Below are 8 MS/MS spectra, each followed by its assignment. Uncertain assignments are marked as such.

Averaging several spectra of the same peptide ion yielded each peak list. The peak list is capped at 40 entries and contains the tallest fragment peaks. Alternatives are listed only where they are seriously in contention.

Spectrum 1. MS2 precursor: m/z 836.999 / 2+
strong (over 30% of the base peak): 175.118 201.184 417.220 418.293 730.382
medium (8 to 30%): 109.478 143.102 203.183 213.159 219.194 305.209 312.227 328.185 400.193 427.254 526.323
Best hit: [iTRAQ8plex]-LVVIVDVVDQNR
Confidence: high, 90%
Mods: an iTRAQ 8-plex tag on the N-terminus | Matched intensity: 77%
Assigned peaks:
175.118	y1
417.220	y3
730.382	y6
418.293	b1
400.193	y3-NH3
213.159	VI internal
312.227	VVI internal
328.185	IVD internal
427.254	VIVD internal
305.209	cleaved tag

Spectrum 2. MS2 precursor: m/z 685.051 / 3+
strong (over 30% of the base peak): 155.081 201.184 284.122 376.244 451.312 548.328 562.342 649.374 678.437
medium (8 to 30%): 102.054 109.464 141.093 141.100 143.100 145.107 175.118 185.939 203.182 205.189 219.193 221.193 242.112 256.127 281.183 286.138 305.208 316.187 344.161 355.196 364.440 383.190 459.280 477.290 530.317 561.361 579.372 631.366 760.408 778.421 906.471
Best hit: [iTRAQ8plex]-ATATEQSPGEVVQK[iTRAQ8plex]
Confidence: very high, 99%
Mods: an iTRAQ 8-plex tag on the N-terminus and an iTRAQ 8-plex tag on K14 | Matched intensity: 68% | Protein: 3-oxoacyl-[acyl-carrier-protein] reductase, chloroplastic (At1g24360, P33207)
Assigned peaks:
451.312	y1
579.372	y2
678.437	y3
376.244	b1
477.290	b2
548.328	b3
649.374	b4
778.421	b5
906.471	b6
561.361	y2-H2O
562.342	y2-NH3
459.280	b2-H2O
530.317	b3-H2O
631.366	b4-H2O
760.408	b5-H2O
155.081	PG internal
242.112	SPG internal
284.122	PGE internal
286.138	GEV internal
383.190	PGEV internal
102.054	immonium E
305.208	cleaved tag

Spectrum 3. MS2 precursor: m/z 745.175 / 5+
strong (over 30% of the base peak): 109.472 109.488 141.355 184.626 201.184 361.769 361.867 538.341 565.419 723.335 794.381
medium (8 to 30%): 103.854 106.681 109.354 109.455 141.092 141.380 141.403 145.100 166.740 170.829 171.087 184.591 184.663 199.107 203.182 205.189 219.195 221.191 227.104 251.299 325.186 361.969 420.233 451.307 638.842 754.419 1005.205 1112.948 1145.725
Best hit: [iTRAQ8plex]-DTSDATGTDNGVPESAEK[iTRAQ8plex]PVQMETDSK[iTRAQ8plex]
Confidence: low, 60%
Other possibilities: something unlisted, low, 40%
Assigned peaks:
451.307	y1
538.341	y2
754.419	y4
420.233	b1
723.335	b4
794.381	b5

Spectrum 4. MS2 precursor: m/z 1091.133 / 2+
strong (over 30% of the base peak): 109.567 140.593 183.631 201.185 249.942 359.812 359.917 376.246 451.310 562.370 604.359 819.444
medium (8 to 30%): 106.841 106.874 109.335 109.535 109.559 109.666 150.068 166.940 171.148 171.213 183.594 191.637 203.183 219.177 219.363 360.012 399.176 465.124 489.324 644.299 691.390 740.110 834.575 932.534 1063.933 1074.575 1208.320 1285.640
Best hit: [iTRAQ8plex]-ALDSQIAALSEDIVK[iTRAQ8plex]
Confidence: very high, 99%
Mods: an iTRAQ 8-plex tag on the N-terminus and an iTRAQ 8-plex tag on K15 | Matched intensity: 32%
Assigned peaks:
451.310	y1
376.246	b1
489.324	b2
604.359	b3
691.390	b4
819.444	b5
932.534	b6
1074.575	b8

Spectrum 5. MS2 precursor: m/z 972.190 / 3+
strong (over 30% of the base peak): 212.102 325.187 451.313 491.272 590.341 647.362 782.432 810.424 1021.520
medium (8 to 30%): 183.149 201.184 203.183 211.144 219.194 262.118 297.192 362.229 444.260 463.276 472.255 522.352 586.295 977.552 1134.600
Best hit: [iTRAQ8plex]-GEVGYPGGIFNPLNFAPTQEAK[iTRAQ8plex]
Confidence: high, 90%
Mods: an iTRAQ 8-plex tag on the N-terminus and an iTRAQ 8-plex tag on K22 | Matched intensity: 88% | Protein: Chlorophyll a-b binding protein 4, chloroplastic (LHCA4, P27521)
Assigned peaks:
451.313	y1
522.352	y2
977.552	y6
362.229	b1
491.272	b2
590.341	b3
647.362	b4
810.424	b5
1021.520	b8
1134.600	b9
463.276	a2
782.432	a5
183.149	PL-CO internal
211.144	PL internal
212.102	NP internal
262.118	FN internal
325.187	NPL internal
472.255	IFNP internal
586.295	PGGIFN internal

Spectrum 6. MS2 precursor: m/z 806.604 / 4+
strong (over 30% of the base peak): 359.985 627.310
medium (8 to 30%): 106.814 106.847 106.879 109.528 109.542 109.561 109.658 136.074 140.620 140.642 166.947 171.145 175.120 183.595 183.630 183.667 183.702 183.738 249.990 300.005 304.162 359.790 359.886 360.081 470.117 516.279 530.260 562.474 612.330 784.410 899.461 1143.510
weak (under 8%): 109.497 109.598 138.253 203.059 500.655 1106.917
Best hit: [iTRAQ8plex]-SGYTADEDFENADAVFDC[Carbamidomethyl]IGDPPEER
Confidence: high, 90%
Mods: an iTRAQ 8-plex tag on the N-terminus and carbamidomethylation on C18 | Matched intensity: 31% | Protein: CBBY-like protein (CBBY, Q94K71)
Assigned peaks:
175.120	y1
304.162	y2
530.260	y4
627.310	y5
612.330	b3
784.410	b5
1143.510	b8
136.074	immonium Y

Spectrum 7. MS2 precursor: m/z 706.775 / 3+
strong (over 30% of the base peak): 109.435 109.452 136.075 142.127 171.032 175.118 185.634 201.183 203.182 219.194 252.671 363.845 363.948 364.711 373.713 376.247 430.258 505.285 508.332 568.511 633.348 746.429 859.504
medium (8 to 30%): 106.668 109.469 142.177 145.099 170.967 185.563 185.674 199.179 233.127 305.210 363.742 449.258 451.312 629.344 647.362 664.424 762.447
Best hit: [iTRAQ8plex]-SGPTVILLAGLQGVGK[iTRAQ8plex]
Confidence: high, 90%
Mods: an iTRAQ 8-plex tag on the N-terminus and an iTRAQ 8-plex tag on K16 | Matched intensity: 19% | Protein: Signal recognition particle subunit SRP54, chloroplastic (FFC, P37107)
Assigned peaks:
451.312	y1
508.332	y2
664.424	y4
449.258	b2
647.362	b4
746.429	b5
859.504	b6
629.344	b4-H2O
305.210	cleaved tag

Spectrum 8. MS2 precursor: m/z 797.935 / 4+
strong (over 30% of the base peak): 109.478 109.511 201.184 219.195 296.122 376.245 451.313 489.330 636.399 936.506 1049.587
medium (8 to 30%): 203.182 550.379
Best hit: [iTRAQ8plex]-ALFANDLPSELVEATTFLSDAEVK[iTRAQ8plex]
Confidence: high, 90%
Mods: an iTRAQ 8-plex tag on the N-terminus and an iTRAQ 8-plex tag on K24 | Matched intensity: 66% | Protein: Germin-like protein subfamily 3 member 3 (GER3, P94072)
Assigned peaks:
451.313	y1
550.379	y2
376.245	b1
489.330	b2
636.399	b3
936.506	b6
1049.587	b7

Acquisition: The sample was prepared from Arabidopsis thaliana. Ions fragmented via HCD.